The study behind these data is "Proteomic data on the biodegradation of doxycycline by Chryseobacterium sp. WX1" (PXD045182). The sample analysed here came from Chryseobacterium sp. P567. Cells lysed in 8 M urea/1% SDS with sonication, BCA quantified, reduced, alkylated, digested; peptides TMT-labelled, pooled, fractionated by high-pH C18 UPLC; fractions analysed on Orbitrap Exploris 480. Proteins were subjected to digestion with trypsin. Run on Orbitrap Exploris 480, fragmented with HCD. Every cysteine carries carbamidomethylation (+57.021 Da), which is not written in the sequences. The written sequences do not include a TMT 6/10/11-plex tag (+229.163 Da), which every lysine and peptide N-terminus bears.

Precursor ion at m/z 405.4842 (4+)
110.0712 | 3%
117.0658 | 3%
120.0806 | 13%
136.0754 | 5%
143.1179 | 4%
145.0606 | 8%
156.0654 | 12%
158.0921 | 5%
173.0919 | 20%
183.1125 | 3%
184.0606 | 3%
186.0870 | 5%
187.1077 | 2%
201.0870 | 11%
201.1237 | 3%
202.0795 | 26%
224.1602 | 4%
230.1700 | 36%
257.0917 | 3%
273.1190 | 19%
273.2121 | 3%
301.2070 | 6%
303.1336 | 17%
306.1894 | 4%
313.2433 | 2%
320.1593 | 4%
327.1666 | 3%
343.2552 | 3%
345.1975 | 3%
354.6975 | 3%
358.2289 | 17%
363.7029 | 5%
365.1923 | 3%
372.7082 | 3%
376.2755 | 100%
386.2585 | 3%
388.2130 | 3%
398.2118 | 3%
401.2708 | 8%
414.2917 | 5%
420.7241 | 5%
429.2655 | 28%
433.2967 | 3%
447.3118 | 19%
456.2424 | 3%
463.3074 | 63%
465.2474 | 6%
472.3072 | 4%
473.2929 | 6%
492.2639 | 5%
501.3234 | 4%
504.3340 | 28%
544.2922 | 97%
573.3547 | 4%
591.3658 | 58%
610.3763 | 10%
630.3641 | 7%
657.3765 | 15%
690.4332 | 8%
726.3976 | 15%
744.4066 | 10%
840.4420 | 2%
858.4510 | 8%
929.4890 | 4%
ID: AGADLSNAVSGAK, 0.99
Modified residues: only the fixed ones
Chemical formula: C63[13C]8H121N17[15N]2O23
Precursor mass error: -0.9 ppm
Share of listed intensity explained: 65%
Observed mass: 1617.908 Da
Assigned peaks: 117.07 -> internal SG-CO; 145.06 -> internal SG; 158.09 -> internal NA-CO; 183.11 -> internal LS-H2O; 186.09 -> internal NA; 187.11 -> internal VS; 201.12 -> internal LS; 224.16 -> y2++; 230.17 -> intact tag; 273.12 -> internal SNA; 273.21 -> a1; 301.21 -> b1; 358.23 -> b2; 376.28 -> y1; 401.27 -> a3; 429.27 -> b3; 447.31 -> y2; 504.33 -> y3; 544.29 -> b4; 573.35 -> y4-H2O; 591.37 -> y4; 657.38 -> b5; 690.43 -> y5; 726.40 -> b6-H2O; 744.41 -> b6; 840.44 -> b7-H2O; 858.45 -> b7; 929.49 -> b8